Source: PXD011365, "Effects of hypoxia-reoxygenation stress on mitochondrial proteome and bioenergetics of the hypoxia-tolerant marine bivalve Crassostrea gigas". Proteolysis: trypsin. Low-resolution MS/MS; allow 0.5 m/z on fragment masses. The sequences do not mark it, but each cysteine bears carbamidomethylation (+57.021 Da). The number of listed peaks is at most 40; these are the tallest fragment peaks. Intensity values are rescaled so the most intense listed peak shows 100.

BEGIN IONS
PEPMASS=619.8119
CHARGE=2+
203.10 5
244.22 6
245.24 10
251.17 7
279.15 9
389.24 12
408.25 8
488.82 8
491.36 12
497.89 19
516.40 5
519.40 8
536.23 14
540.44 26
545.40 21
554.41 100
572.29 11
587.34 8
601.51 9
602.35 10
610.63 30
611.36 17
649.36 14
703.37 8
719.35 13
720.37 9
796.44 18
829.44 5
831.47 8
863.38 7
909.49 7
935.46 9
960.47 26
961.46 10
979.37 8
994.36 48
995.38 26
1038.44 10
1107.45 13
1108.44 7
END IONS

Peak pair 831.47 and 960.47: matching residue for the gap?
The observed gap, 129.00, agrees with the residue mass of glutamate (E), 129.04.

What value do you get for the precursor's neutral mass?
1237.609 Da = 2 × (m/z − 1.00728).

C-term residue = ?
L/I (leucine or isoleucine).

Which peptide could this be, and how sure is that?
FMEKPETMLL
P(correct): 99%

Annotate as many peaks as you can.
- 245.24: y2+
- 251.17: a2+
- 279.15: b2+
- 408.25: b3+
- 497.89: b8++
- 536.23: b4+
- 554.41: b9++
- 610.63: precursor-H2O++
- 703.37: y6+
- 831.47: y7+
- 863.38: b7+
- 960.47: y8+
- 961.46: y8+ 13C
- 994.36: b8+
- 995.38: b8+ 13C
- 1107.45: b9+
- 1108.44: b9+ 13C

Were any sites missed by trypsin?
No missed sites.

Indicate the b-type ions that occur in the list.
b2, b3, b4, b7, b8 and b9.

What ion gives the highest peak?
The identity of the m/z 554.41 peak is b9++: the first 9 residues (FMEKPETML), charge 2+.